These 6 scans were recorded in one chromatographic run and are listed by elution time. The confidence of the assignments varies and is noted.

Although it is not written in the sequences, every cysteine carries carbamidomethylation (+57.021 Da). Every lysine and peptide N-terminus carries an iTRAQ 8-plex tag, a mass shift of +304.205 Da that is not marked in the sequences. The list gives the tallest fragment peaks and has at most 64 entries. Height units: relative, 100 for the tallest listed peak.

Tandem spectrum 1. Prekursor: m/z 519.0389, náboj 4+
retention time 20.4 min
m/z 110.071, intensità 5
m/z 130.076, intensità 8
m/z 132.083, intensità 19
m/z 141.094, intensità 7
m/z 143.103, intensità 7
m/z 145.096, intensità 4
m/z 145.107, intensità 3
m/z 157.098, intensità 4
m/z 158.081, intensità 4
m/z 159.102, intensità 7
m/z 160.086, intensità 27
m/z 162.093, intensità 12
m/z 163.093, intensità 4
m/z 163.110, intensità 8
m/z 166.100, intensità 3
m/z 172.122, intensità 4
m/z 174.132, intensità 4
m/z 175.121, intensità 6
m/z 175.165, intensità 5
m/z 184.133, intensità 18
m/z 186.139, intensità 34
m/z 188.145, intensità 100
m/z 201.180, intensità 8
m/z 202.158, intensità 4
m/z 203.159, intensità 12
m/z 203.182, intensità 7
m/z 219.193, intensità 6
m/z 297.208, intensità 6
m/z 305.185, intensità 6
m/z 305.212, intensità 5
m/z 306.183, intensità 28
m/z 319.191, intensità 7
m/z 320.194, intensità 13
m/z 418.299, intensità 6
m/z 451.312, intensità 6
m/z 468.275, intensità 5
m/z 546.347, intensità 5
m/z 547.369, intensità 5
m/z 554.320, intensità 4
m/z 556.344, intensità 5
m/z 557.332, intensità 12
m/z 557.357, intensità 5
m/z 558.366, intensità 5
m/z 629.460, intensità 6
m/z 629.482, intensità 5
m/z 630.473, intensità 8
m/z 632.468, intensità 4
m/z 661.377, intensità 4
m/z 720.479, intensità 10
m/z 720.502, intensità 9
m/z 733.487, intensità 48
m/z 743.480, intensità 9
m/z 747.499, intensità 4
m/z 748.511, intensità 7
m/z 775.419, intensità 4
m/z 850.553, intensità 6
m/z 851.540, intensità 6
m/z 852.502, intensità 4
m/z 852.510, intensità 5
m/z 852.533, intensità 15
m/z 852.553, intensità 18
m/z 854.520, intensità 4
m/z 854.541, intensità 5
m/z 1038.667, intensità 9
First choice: none found

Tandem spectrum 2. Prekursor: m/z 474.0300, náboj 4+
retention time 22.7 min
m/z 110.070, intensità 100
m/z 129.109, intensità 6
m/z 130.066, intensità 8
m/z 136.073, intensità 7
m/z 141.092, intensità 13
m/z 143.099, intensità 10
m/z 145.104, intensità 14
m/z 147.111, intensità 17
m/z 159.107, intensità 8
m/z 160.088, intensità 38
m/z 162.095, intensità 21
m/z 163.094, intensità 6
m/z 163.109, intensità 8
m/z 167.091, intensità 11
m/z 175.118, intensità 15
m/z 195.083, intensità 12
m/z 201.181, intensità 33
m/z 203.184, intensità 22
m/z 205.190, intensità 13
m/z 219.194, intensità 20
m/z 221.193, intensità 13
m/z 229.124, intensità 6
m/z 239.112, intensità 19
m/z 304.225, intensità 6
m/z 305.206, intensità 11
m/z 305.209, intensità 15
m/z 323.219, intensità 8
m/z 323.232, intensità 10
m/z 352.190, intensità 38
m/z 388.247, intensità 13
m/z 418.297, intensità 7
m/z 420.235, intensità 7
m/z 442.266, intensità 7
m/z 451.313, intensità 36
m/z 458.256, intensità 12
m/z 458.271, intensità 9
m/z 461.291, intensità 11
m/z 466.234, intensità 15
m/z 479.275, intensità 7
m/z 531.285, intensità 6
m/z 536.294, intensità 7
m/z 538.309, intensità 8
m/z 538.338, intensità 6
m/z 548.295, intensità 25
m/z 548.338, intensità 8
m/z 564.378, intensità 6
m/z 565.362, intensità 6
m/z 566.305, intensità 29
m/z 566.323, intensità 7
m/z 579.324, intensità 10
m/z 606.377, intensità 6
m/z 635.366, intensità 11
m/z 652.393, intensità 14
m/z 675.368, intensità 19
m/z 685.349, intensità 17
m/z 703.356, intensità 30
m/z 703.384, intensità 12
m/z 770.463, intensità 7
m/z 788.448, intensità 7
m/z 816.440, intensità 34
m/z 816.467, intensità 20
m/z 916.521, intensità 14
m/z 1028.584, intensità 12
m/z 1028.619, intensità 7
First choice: not identified

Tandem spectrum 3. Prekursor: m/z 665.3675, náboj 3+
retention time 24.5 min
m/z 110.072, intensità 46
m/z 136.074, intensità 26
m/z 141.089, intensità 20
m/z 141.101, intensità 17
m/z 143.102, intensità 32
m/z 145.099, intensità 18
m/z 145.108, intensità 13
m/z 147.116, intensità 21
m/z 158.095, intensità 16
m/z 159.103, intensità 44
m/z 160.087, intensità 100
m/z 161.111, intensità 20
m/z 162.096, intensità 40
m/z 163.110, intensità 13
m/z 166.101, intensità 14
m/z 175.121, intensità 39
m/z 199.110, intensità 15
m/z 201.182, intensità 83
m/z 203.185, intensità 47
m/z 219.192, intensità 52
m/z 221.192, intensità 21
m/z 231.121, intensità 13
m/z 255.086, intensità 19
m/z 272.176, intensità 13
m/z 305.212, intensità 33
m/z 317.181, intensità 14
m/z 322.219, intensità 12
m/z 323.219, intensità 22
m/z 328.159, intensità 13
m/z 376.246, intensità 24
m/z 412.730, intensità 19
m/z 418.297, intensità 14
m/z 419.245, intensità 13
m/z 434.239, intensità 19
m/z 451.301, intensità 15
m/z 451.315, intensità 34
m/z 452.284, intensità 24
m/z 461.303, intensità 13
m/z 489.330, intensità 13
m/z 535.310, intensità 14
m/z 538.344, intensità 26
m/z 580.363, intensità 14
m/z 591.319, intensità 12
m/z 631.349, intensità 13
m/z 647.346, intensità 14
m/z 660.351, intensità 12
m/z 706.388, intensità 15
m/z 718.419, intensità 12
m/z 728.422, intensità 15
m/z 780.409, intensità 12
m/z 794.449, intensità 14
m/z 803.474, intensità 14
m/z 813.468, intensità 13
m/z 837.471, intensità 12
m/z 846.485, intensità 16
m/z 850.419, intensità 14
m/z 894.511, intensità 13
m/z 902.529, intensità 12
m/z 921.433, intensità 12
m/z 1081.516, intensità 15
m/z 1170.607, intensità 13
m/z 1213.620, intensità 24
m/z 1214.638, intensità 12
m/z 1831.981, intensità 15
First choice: no peptide assigned

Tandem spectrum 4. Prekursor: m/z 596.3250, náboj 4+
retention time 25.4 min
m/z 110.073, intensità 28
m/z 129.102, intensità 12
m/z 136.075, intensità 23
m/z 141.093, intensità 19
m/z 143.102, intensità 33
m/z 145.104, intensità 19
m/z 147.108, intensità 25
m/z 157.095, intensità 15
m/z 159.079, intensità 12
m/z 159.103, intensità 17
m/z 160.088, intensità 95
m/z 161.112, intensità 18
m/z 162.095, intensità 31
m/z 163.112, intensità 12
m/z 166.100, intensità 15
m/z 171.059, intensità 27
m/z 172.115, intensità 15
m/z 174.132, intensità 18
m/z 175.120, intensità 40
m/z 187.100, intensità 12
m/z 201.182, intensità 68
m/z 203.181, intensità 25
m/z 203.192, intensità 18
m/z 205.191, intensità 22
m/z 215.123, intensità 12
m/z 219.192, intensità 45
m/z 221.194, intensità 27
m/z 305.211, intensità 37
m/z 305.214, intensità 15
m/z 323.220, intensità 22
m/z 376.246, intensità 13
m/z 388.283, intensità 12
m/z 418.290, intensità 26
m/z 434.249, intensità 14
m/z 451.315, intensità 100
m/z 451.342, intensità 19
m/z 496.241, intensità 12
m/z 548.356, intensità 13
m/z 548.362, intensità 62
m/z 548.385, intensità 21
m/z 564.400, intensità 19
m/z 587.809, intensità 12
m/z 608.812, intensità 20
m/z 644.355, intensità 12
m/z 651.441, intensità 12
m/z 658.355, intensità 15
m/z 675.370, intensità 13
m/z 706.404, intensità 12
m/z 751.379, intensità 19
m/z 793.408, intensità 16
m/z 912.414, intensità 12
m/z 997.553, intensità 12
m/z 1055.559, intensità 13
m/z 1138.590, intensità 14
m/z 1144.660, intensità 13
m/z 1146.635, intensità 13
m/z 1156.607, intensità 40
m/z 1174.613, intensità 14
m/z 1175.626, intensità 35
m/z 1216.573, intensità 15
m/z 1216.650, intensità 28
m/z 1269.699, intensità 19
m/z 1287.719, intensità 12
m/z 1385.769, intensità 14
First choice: unassigned

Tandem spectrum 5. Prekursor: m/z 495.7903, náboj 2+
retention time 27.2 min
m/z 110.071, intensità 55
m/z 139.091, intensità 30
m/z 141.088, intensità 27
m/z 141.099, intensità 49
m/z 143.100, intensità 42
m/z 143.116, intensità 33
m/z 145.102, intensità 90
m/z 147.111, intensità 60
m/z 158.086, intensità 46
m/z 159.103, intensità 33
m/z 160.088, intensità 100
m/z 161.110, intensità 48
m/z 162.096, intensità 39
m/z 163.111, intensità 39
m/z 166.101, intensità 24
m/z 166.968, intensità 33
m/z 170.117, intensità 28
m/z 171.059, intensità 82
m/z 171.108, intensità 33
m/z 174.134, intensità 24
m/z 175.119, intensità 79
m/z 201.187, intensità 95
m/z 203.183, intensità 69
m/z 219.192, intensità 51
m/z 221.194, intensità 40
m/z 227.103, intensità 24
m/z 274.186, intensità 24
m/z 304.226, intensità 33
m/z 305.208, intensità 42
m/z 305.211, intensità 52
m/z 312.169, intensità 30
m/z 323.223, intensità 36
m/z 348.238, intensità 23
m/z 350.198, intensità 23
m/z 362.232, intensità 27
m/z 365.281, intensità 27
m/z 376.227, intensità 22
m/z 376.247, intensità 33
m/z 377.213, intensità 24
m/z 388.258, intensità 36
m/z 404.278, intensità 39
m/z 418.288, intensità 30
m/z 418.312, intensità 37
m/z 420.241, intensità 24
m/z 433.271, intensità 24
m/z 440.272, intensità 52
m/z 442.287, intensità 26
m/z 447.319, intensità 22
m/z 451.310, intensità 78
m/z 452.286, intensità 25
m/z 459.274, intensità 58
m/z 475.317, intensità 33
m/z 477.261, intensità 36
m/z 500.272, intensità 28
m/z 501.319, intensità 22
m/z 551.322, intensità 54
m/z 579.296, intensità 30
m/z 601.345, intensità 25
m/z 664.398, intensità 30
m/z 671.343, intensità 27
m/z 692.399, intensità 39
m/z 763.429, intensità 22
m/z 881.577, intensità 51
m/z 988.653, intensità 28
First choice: no reliable match

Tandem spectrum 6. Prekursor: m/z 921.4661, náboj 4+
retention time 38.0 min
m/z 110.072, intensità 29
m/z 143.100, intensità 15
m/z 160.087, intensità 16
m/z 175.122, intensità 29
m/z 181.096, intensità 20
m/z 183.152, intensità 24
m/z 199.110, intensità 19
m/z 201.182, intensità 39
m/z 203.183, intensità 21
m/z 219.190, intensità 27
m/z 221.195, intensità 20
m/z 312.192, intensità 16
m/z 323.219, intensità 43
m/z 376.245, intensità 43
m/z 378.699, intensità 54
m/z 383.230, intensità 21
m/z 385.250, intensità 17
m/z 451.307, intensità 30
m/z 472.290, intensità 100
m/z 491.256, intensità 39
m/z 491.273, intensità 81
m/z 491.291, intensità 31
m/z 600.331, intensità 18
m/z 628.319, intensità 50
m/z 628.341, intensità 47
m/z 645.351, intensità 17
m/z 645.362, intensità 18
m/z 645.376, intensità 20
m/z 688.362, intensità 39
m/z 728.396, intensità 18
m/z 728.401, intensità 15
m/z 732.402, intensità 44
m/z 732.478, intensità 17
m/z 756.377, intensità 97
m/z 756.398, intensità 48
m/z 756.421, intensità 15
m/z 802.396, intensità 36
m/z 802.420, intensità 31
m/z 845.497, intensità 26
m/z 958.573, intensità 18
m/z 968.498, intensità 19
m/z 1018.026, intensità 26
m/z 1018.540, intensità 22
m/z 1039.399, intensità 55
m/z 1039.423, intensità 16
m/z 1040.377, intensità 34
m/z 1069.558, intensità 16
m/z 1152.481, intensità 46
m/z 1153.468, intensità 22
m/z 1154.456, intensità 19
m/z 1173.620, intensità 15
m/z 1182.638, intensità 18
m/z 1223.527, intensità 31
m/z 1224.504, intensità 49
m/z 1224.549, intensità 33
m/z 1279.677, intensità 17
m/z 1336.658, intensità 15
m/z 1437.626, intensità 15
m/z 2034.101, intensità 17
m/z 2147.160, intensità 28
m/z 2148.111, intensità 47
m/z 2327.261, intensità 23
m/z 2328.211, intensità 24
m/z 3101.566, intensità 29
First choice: unidentified

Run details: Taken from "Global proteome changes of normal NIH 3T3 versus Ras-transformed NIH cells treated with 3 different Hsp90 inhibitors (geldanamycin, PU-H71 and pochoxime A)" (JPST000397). The origin of the sample is Mus musculus. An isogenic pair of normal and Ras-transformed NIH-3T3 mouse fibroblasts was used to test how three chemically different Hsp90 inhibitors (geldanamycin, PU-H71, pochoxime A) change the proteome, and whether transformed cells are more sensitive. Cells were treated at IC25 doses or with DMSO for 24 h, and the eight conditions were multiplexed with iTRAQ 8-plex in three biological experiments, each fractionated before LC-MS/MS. Experimental condition: material: cultured fibroblast cells; time: 24 h treatment; medium: DMEM with 10% fetal bovine serum; mixed in run: normal NIH-3T3 and Ras-transformed NIH-3T3 cells treated with vehicle (DMSO), geldanamycin, PU-H71 or pochoxime A. The proteins had been digested by trypsin. MS/MS acquired on TripleTOF 5600.